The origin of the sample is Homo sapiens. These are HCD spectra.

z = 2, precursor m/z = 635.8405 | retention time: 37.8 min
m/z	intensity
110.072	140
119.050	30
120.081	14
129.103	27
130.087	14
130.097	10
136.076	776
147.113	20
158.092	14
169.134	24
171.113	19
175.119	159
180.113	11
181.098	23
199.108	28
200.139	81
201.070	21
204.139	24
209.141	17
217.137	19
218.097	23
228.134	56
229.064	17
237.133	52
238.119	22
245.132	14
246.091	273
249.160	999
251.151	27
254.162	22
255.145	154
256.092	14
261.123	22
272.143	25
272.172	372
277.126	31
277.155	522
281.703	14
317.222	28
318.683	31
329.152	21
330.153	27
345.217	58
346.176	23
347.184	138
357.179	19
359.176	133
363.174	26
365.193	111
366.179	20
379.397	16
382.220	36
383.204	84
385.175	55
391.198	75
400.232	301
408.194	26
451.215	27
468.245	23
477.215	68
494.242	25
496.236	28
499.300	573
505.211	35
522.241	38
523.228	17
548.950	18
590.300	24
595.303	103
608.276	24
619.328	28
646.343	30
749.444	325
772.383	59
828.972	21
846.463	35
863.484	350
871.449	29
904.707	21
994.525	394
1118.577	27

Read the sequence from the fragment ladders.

For the precursor at m/z 635.8405 in charge state 2+, the neutral mass is 1269.666 Da.

The y series is read from the C-terminus and starts from water plus a proton (19.018):
y1 175.119: +156.101 = R
y2 272.172: +97.053 = P
y3 400.232: +128.060 = Q
y4 499.300: +99.068 = V
y6 749.444: +250.144 = possibly H + L/I (order not shown)
y7 863.484: +114.040 = N
y8 994.525: +131.041 = M
Subtract the last y ion from the whole peptide (MH+): 276.15 = possibly L/I + Y (order not shown)

b-ion ladder, read starting at the N-terminus, from a single proton (1.007):
b2 277.155: +276.148 = possibly L/I + Y (order not shown)
b3 408.194: +131.039 = M
b4 522.241: +114.047 = N
b6 772.383: +250.142 = possibly H + L/I (order not shown)
b7 871.449: +99.066 = V
Last b ion to whole peptide (MH+, less water): 381.21 = an unassigned stretch

Combined: [276.148]MN[250.142]VQPR. These steps give only the mass of each gap.

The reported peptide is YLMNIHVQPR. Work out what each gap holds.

YL weighs 276.147, for the gap of 276.148.
IH weighs 250.143, for the gap of 250.142.
The whole peptide comes to 1269.665 Da, against 1269.666 measured.

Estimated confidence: firm
Peak assignments: 249.160 (a2) | 136.076 (imm. Y) | 499.300 (y4) | 277.155 (b2) | 994.525 (y8) | 272.172 (y2) | 863.484 (y7) | 749.444 (y6) | 400.232 (y3) | 246.091 (int MN) | 175.119 (y1) | 255.145 (y2-NH3) | 110.072 (imm. H) | 359.176 (int LMN) | 365.193 (int NIH) | 383.204 (y3-NH3) | 200.139 (int NI-CO) | 772.383 (b6) | 228.134 (int NI) | 237.133 (int HV) | 522.241 (b4) | 382.220 (y3-H2O) | 505.211 (b4-NH3) | 846.463 (y7-NH3) | 318.683 (y5++) | 871.449 (b7) | 496.236 (int MNIH) | 619.328 (y5-NH3) | 251.151 (int IH) | 408.194 (b3) | 494.242 (a4) | 218.097 (int MN-CO) | 254.162 (y2-H2O) | 217.137 (int LM-CO) | 209.141 (int HV-CO) | 245.132 (int LM) | 158.092 (y1-NH3)